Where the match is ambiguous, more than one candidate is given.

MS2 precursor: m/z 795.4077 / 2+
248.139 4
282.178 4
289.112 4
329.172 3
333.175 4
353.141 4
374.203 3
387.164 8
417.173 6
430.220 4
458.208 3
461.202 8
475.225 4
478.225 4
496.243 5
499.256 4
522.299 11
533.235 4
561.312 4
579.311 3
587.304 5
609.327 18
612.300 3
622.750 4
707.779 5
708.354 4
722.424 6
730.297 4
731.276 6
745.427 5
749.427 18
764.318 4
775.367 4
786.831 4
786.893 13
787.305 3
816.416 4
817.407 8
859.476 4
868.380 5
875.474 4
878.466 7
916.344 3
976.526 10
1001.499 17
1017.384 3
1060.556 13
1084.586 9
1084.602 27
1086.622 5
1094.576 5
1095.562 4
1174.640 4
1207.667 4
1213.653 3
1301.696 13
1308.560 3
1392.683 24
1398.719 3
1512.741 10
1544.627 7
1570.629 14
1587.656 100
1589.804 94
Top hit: SSNQLSNHISSLFR
Match probability: 99%
Mods: none
Intensity explained: 32%
Specificity: one end was not made by the enzyme
Stretches of unproven order: S1-N3, S6-N7, S11-F13
Ion assignments:
m/z 522.299: y4
m/z 609.327: y5
m/z 722.424: y6
m/z 859.476: y7
m/z 1060.556: y9
m/z 1301.696: y11
m/z 289.112: b3
m/z 417.173: b4
m/z 868.380: b8
m/z 708.354: b13++
m/z 1398.719: y12-NH3
m/z 786.893: p-NH3++
m/z 1589.804: p

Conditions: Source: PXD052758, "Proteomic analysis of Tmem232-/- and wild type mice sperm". Source species: Mus musculus. Conditions of this sample: material: sperm from caudal epididymis; time: 8 weeks old; multiplexed genotypes: Tmem232 knockout and wild type. Protease for the digest: trypsin. The instrument was timsTOF Pro. Processing: isotope clusters collapsed and converted to charge 1; other peaks left as measured.